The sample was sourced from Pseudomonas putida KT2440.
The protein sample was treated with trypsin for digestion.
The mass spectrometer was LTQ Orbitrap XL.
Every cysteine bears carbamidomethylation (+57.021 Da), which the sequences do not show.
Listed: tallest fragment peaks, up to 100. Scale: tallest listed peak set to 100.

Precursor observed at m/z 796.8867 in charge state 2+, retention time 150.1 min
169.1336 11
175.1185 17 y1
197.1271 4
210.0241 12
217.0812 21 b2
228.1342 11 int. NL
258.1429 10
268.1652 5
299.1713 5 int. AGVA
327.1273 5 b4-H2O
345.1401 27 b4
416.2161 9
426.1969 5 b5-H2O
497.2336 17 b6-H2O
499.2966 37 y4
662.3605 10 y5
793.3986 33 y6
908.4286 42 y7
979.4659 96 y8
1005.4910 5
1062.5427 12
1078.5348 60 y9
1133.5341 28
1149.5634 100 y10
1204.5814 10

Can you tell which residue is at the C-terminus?
R, that is, arginine.

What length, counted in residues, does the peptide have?
It has 15 residues.

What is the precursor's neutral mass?
Taking the proton mass 1.00728 off the m/z and then multiplying by 2 gives 1591.759 Da.

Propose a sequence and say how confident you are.
SEAGVAVADMYPNLR, 0.99

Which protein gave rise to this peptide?
N-acetyl-gamma-glutamyl-phosphate reductase 1 (argC1, Q88QQ6), residues 36 to 50.